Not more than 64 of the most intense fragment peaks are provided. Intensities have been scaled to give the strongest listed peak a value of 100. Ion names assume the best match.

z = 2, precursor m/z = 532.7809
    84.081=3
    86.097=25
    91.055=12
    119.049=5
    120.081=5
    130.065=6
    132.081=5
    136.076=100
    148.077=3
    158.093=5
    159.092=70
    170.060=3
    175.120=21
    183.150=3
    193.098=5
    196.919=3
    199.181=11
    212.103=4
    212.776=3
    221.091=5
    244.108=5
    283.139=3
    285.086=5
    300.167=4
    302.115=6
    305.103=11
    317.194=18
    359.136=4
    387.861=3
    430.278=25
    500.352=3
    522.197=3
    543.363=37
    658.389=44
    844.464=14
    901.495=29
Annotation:
86.10  imm L/I
136.08  imm Y
158.09  y(1)-NH3
159.09  imm W
175.12  y(1)
193.10  a(2)
221.09  b(2)
244.11  internal-GW
300.17  y(3)-NH3
302.12  internal-WD
317.19  y(3)
359.14  internal-GWD
430.28  y(4)
522.20  b(4)
543.36  y(5)
658.39  y(6)
844.46  y(7)
901.50  y(8)
Peptide call: YGWDLLAAR
Confidence in the match: 0.99
Modifications: none | Explained intensity: 82% | Backbone bonds with an ion: 7 of 8 | Order not shown by the fragments: none

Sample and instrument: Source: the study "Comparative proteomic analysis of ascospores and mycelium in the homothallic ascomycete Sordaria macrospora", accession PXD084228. The sample comes from Sordaria macrospora. The study compares the proteomes of wild-type Sordaria macrospora sexual spores (ascospores) and vegetative mycelium to understand spore stress resistance. Three biological replicates per stage were analysed by label-free quantitative LC-MS after gel fractionation of each sample. Sample details: genotype: wild type; medium: SWG medium. The sample was digested using trypsin. Run on Q Exactive HF, fragmented with HCD.